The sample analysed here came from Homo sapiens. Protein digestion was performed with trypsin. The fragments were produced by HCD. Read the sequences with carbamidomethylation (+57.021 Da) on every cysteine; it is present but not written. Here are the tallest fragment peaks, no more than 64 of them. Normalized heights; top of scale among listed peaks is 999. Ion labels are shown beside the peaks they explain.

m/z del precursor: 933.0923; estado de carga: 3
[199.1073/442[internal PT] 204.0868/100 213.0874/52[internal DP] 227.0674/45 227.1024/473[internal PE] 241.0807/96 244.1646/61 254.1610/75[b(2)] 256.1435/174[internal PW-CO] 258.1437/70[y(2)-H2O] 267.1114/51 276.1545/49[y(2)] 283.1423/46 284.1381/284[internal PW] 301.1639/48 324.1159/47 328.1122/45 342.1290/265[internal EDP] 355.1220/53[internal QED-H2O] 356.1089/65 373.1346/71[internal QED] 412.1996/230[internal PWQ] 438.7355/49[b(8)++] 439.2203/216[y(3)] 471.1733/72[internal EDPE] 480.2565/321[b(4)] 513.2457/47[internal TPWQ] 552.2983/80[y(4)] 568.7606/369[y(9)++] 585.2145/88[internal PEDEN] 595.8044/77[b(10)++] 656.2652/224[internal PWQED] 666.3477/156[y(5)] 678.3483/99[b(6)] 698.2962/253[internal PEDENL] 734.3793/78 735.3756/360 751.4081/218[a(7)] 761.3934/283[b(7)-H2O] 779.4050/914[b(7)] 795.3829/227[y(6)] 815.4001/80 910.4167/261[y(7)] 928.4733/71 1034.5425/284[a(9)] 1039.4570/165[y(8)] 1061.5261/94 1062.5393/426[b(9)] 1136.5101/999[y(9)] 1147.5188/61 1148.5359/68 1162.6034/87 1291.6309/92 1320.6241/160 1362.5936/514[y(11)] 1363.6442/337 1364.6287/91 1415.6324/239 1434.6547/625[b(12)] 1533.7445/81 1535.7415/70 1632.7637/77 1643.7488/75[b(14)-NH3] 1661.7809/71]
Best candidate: RPPEPTTPWQEDPEPEDENLYEK isolated at M+1
Confidence: 0.90
Mods: none; Elemental formula: C123H178N30O45; Calculated mass: 2795.2562 Da; Bonds covered: 16 of 22; Protein match: NADH dehydrogenase [ubiquinone] 1 beta subcomplex subunit 11, mitochondrial (NDUFB11, Q9NX14); Protein positions: 47-69; Organism: Homo sapiens